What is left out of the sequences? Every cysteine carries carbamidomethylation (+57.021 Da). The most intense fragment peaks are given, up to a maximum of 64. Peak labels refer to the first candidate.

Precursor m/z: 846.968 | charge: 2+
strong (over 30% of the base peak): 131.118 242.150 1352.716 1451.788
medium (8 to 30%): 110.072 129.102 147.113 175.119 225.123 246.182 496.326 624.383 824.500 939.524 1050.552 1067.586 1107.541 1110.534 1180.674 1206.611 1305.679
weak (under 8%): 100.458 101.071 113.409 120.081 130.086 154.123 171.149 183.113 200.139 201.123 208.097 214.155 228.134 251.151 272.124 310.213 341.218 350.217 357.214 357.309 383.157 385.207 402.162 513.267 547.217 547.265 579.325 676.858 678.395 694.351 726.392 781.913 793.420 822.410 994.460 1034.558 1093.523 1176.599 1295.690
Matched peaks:
ion	m/z
y1	147.113
y2	246.182
y4	496.326
y5	624.383
y7	824.500
y8	939.524
y9	1067.586
y10	1180.674
y11	1295.690
y12	1352.716
y12^2	676.858
y13	1451.788
y13^2	726.392
b2	242.150
b3	341.218
b5	513.267
y1-H2O	129.102
y1-NH3	130.086
y9-NH3	1050.552
y14-NH3^2	781.913
b2-NH3	225.123
a2	214.155
int SL-H2O	183.113
int QV-CO	200.139
int SL	201.123
int QV	228.134
int HL	251.151
int VGD	272.124
int HLV	350.217
int VGDL	385.207
immonium Q	101.071
immonium H	110.072
Call: LQVGDLQDSLQHLVK 99%
Calculated monoisotopic mass: 1691.9206 Da | Matched intensity: 73% | Cleavages seen: 11 of 14 | Protein: Interleukin-1 receptor-like 1 (Il1rl1, P14719) | Location: 496-510 | Taxon: Mus musculus | Observed mass: 1691.921 Da | Residues whose order the peaks leave open: L1-Q2, S9-L10, H12-L13

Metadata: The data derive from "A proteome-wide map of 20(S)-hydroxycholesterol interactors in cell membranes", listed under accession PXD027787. The origin of the sample is Mus musculus. Sample details: strain: NIH3T3; material: cell lysate; extract: biotinylated 20(S)-hydroxycholesterol probe pulldown. Digestion of the proteins employed trypsin. Ion dissociation was performed by HCD.